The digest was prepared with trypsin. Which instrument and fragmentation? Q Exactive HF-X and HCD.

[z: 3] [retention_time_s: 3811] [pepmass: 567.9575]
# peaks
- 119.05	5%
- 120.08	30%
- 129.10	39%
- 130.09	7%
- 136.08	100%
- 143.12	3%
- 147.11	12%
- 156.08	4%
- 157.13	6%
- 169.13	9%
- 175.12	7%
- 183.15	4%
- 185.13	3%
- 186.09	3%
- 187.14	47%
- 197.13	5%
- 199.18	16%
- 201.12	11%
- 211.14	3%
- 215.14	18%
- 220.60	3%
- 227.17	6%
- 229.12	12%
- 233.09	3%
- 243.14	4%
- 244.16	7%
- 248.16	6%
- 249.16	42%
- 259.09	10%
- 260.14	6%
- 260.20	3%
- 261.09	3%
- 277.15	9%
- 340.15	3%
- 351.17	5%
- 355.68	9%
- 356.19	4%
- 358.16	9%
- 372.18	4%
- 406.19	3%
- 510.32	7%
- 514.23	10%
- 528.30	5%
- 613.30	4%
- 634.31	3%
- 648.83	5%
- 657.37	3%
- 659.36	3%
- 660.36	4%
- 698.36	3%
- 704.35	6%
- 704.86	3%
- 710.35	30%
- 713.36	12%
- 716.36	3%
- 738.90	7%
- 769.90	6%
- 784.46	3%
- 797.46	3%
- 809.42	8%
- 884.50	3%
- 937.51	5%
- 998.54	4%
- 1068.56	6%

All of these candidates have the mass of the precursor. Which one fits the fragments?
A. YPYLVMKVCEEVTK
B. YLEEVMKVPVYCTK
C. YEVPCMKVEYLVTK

B fits best. Matching the b and y ions to the spectrum gives 3 for A, 16 for B and 3 for C.

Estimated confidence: confident, 99%
Identified fragments:
y(1) 147.11
y(2) 248.16
y(3) 351.17
y(4) 514.23
y(5) 613.30
y(6) 710.35
y(6)²⁺ 355.68
y(7) 809.42
y(8) 937.51
y(9) 1068.56
y(11)²⁺ 648.83
y(12)²⁺ 713.36
y(13)²⁺ 769.90
b(2) 277.15
b(3) 406.19
b(5) 634.31
y(1)-H2O 129.10
y(1)-NH3 130.09
y(12)-H2O²⁺ 704.35
a(2) 249.16
VP-CO internal 169.13
VP internal 197.13
EV-CO internal 201.12
EV internal 229.12
EE internal 259.09
MK internal 260.14
EEV-H2O internal 340.15
EEV internal 358.16
LEE internal 372.18
immonium Y 136.08